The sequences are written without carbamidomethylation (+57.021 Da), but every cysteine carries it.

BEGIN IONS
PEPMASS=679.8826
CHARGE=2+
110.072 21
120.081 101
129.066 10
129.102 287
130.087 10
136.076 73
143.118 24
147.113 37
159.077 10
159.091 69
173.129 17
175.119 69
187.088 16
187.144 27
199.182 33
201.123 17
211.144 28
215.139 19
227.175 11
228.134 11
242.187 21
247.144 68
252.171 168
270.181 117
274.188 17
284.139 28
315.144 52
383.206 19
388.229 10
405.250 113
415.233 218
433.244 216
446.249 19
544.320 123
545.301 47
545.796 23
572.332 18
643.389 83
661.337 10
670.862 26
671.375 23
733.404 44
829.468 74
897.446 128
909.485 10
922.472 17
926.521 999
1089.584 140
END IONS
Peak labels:
| m/z | ion |
|---|---|
| 175.119 | y1 |
| 388.229 | y3 |
| 544.320 | y5 |
| 643.389 | y6 |
| 829.468 | y7 |
| 415.233 | y7^2 |
| 926.521 | y8 |
| 1089.584 | y9 |
| 270.181 | b2 |
| 433.244 | b3 |
| 909.485 | y8-NH3 |
| 252.171 | b2-H2O |
| 242.187 | a2 |
| 405.250 | a3 |
| 671.375 | precursor-NH3^2 |
| 284.139 | internal PW |
| 383.206 | internal PWV |
| 136.076 | immonium Y |
| 159.091 | immonium W |
Assignment: (fo)-LKYPWVGVVNR
Certainty: 80%
Close rivals: LK(fo)YPWVGVVNR [5%]
Measured neutral mass: 1357.751 Da

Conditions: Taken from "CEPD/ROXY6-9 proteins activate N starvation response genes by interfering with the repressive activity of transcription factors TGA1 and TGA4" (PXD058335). Organism: Arabidopsis thaliana. Conditions of this sample: strain: Col-0; material: root; treatment: biotin 150 µM, 1 h; extract: streptavidin pull-down of biotinylated proteins. Peptides were generated by digestion with trypsin. Mass spectrometer used: Q Exactive HF. The software merged each recognised isotope cluster into one peak at charge 1.